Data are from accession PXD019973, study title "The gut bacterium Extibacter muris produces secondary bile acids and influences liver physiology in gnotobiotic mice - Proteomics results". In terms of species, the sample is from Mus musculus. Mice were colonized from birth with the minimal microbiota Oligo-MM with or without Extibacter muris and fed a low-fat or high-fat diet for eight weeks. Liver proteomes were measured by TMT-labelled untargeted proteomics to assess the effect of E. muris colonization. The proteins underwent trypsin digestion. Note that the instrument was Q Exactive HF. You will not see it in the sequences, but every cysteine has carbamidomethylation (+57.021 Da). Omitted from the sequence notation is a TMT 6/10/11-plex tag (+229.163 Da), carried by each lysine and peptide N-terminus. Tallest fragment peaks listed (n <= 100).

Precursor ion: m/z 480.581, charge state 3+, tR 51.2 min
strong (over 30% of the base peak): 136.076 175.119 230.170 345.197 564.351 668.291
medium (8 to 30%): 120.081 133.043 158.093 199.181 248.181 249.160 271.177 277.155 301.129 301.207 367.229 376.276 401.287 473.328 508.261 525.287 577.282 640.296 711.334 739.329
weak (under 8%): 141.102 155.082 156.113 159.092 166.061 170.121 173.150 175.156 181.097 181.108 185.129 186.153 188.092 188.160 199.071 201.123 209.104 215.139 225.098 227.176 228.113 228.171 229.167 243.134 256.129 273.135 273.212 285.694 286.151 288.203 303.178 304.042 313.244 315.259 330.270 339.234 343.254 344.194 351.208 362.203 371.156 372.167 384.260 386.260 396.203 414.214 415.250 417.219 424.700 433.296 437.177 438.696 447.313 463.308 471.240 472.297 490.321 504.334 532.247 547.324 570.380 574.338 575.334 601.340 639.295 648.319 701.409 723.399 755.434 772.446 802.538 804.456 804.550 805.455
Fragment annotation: 175.119 (y1 +R), 288.203 (y2 +I), 401.287 (y3 +L), 564.351 (y4 +Y), 701.409 (y5 +H), 351.208 (y5++), 772.446 (y6 +A), 345.197 (b1 +D), 508.261 (b2 +Y), 668.291 (b3 +C), 739.329 (b4 +A), 438.696 (b5++ +H), 158.093 (y1-NH3), 271.177 (y2-NH3), 384.260 (y3-NH3), 547.324 (y4-NH3), 640.296 (a3), 711.334 (a4), 372.167 (internal-AHY), 414.214 (internal-HYL), 133.043 (immonium C(cam)), 136.076 (immonium Y), 230.170 (whole tag)
First choice: DYCAHYLIR
Match confidence: firm, 99%
Monoisotopic mass: 1438.7230 Da
Share of listed intensity explained: 54%
Backbone bonds with an ion: 8 of 8
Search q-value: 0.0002
Protein match: NADH dehydrogenase [ubiquinone] 1 beta subcomplex subunit 7 (Ndufb7, Q9CR61)
Location: 57-65
Order not fixed by the main ion series: none